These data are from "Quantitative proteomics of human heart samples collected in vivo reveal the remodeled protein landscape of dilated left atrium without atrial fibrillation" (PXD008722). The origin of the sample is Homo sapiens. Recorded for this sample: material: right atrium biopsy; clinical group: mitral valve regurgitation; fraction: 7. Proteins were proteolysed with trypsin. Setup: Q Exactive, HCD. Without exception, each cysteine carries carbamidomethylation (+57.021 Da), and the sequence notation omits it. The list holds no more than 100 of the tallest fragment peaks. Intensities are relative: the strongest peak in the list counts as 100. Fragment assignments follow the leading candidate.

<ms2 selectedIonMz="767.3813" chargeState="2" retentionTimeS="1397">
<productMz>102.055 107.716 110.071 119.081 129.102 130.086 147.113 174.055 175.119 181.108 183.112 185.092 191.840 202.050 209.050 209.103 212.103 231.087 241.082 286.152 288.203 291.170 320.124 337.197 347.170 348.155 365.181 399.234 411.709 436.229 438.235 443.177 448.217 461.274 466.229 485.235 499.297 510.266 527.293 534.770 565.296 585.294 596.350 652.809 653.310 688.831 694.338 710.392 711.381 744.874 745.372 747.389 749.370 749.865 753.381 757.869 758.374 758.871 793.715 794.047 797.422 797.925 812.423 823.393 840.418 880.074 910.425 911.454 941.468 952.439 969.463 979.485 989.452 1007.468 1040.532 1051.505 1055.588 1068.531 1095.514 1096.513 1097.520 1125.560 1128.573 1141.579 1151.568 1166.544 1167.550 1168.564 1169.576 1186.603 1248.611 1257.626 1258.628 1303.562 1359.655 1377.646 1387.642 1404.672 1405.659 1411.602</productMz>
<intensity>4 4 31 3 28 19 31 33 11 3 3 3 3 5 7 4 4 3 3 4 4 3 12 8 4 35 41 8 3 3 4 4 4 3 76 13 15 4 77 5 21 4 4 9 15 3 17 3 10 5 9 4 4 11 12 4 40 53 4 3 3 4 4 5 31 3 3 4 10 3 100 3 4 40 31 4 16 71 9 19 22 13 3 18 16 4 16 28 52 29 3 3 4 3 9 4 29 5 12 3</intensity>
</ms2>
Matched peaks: {"102.055": "imm(E)", "129.102": "y1-H2O+", "130.086": "y1-NH3+", "147.113": "y1+", "185.092": "int. PS", "286.152": "b2+", "320.124": "int. TW[Dioxidation]", "347.170": "y2-H2O+", "348.155": "y2-NH3+", "365.181": "y2+", "399.234": "b3+", "411.709": "b7-H2O++", "443.177": "int. PSEE", "448.217": "y3-H2O+", "466.229": "y3+", "485.235": "b8++", "499.297": "a4+", "510.266": "b4-NH3+", "527.293": "b4+", "534.770": "b9++", "565.296": "y4+", "585.294": "b10++", "694.338": "y5+", "711.381": "b6+", "758.374": "parent-H2O++", "758.871": "parent-NH3++", "812.423": "a7+", "823.393": "y6+", "840.418": "b7+", "910.425": "y7+", "941.468": "a8+", "952.439": "b8-NH3+", "969.463": "b8+", "989.452": "y8-H2O+", "1007.468": "y8+", "1040.532": "a9+", "1051.505": "b9-NH3+", "1068.531": "b9+", "1141.579": "a10+", "1151.568": "b10-H2O+", "1169.576": "b10+", "1248.611": "y10+", "1359.655": "y11-H2O+", "1377.646": "y11+", "1387.642": "b11+"}
Match: RELQPSEEVTW[Dioxidation]K
Confidence in the match: 90%
Mods: dioxidation on W11
Chemical formula: C66H104N18O24
Calculated monoisotopic mass: 1532.7471 Da
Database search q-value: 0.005
Source protein: NADH dehydrogenase [ubiquinone] 1 beta subcomplex subunit 1 (NDUFB1, O75438)
Taxon: Homo sapiens
Measured neutral mass: 1532.748 Da